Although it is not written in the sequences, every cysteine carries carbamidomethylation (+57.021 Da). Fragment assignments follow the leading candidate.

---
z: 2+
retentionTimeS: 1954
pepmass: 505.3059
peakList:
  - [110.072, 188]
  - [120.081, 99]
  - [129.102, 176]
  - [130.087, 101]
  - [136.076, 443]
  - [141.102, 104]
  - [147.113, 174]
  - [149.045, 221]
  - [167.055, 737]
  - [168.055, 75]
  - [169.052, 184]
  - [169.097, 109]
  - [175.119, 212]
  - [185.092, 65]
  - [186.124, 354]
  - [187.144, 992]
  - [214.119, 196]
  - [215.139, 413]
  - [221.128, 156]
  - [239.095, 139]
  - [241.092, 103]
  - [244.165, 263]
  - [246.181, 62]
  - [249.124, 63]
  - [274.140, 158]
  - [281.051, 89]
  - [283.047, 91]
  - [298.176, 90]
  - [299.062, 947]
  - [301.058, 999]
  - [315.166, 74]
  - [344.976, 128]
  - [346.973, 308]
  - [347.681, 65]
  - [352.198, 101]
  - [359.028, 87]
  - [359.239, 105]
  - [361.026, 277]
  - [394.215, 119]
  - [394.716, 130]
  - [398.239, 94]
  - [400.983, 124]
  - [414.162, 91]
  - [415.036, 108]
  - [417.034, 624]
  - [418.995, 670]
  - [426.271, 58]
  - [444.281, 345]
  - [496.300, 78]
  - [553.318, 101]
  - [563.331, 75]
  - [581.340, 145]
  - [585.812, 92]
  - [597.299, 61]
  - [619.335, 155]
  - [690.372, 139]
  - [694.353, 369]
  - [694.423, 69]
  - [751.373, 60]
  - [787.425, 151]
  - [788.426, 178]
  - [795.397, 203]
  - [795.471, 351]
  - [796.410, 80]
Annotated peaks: a2 at 187.144, b2 at 215.139, y7 at 795.471, y4 at 444.281, imm(H) at 110.072, y1-H2O at 129.102, y1 at 147.113, y5 at 581.340, int. TLH at 352.198, y1-NH3 at 130.087, y7 2+ at 398.239, b3-H2O at 298.176, precursor-H2O 2+ at 496.300, y5-H2O at 563.331, y6 at 694.423, y2 at 246.181, y4-H2O at 426.271
Top hit: TLTLHPTVK - 99%
Modifications: none
Chemical formula: C46H80N12O13
Intensity explained: 25%
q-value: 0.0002
From protein: Zn(2)-C6 fungal-type DNA-binding domain (A0A0F7SNE2)
Position in protein: 386-394
Organism: Phaffia rhodozyma
Precursor neutral mass: 1008.597 Da
Order taken from the database: T1-L2, P6-T7

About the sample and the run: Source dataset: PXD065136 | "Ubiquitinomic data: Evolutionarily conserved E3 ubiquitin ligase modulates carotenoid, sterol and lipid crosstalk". Organism of origin: Phaffia rhodozyma. Experimental condition: strain: CBS 6938; material: cells; time: 12 h culture; extract: K-ε-GG ubiquitin remnant peptide enrichment. Protein cleavage by trypsin. Spectra were acquired by HCD fragmentation; the instrument was Q Exactive HF-X.